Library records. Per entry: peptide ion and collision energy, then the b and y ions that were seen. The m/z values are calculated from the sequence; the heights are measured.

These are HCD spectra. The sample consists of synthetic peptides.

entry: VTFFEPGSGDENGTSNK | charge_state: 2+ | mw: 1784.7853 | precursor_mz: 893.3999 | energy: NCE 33
Product m/z,RelativeIntensity,label
147.11,3,y1
201.12,7,b2
261.16,3,y2
348.19,10,y3
348.19,10,b3
449.24,2,y4
495.26,4,b4
506.26,6,y5
581.75,18,y12++
620.30,8,y6
624.30,2,b5
749.34,9,y7
778.38,1,b7
864.37,3,y8
921.39,8,y9
1008.42,5,y10
1065.44,10,y11
1162.50,100,y12
1291.54,6,y13
1438.61,4,y14
1438.61,4,b14

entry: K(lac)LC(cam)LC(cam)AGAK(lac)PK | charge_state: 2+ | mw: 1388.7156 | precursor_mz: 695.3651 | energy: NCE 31
Product m/z,RelativeIntensity,label
147.11,100,y1
244.17,85,y2
314.21,91,b2
374.18,3,b5++
438.21,17,b7++
444.28,12,y3
572.34,36,y5
643.38,40,y6
1243.62,1,b10

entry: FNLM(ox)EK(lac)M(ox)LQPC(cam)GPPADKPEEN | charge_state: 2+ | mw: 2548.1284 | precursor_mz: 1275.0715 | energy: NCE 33
Product m/z,RelativeIntensity,label
262.12,70,b2
488.20,100,y4
616.29,74,y5
851.40,73,b6
996.46,93,y9
1053.48,66,y10

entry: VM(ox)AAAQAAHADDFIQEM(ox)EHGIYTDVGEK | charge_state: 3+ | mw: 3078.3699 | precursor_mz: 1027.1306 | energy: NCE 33
Product m/z,RelativeIntensity,label
147.11,36,y1
247.11,37,b2
276.16,16,y2
318.15,47,b3
333.18,60,y3
389.19,31,b4
432.25,100,y4
460.22,17,b5
547.27,16,y5
559.78,17,y10++
648.32,28,y6
659.32,14,b7
811.38,37,y7
867.41,13,b9
924.47,24,y8
981.49,62,y9
1106.99,10,y19++
1118.55,34,y10
1135.00,11,b21++
1168.51,11,b12
1175.52,25,y20++
1211.04,17,y21++
1310.58,16,y23++
1315.57,13,b13
1428.66,20,b14

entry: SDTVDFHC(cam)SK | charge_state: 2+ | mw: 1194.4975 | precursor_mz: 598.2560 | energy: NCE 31
Product m/z,RelativeIntensity,label
147.11,25,y1
203.07,48,b2
234.14,13,y2
304.11,52,b3
339.66,2,y5++
394.18,42,y3
397.17,4,y6++
446.70,11,y7++
497.23,22,y8++
518.21,4,b5
531.23,35,y4
554.74,6,y9++
678.30,37,y5
793.33,100,y6
802.34,3,b7
892.40,27,y7
962.37,1,b8
993.45,15,y8
1049.40,1,b9
1108.47,4,y9

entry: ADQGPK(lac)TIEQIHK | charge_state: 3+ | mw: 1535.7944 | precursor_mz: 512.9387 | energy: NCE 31
Product m/z,RelativeIntensity,label
142.59,1,y2++
147.11,100,y1
187.07,71,b2
284.17,70,y2
315.13,11,b3
327.68,8,y5++
335.16,2,b6++
372.15,3,b4
384.22,25,y6++
397.26,14,y3
434.75,14,y7++
442.23,17,b8++
469.20,13,b5
525.31,24,y4
534.81,13,y8++
583.33,54,y9++
611.84,73,y10++
654.36,60,y5
669.32,15,b6
675.87,3,y11++
733.39,16,y12++
767.44,80,y6
770.37,1,b7
868.49,86,y7
1068.60,4,y8
1140.55,1,b10
1165.66,4,y9
1222.68,2,y10

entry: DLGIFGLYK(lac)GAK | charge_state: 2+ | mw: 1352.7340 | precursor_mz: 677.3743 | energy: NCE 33
Product m/z,RelativeIntensity,label
147.11,6,y1
218.15,3,y2
229.12,46,b2
275.17,15,y3
286.14,88,b3
399.22,8,b4
475.29,22,y4
478.27,5,y8++
534.81,2,y9++
546.29,2,b5
603.31,2,b6
638.35,24,y5
751.43,11,y6
808.46,53,y7
955.52,100,y8
1068.61,6,y9
1125.63,23,y10

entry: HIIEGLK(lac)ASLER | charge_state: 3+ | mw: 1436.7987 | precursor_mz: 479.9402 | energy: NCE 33
Product m/z,RelativeIntensity,label
175.12,46,y1
251.15,36,b2
304.16,9,y2
364.23,18,b3
417.25,14,y3
432.25,3,b7++
493.28,8,b4
504.28,61,y4
550.30,40,b5
575.31,100,y5
663.38,23,b6
775.43,39,y6
863.50,4,b7

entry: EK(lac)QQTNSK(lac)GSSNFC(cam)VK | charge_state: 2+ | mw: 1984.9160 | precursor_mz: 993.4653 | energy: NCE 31
Product m/z,RelativeIntensity,label
147.11,49,y1
246.18,23,y2
330.17,100,b2
458.22,64,b3
586.28,13,b4
687.33,6,b5
717.33,3,b12++
764.86,2,y13++
801.37,10,b6
841.39,1,y7
898.41,79,y8
1088.52,17,b8
1145.54,1,b9
1319.61,2,b11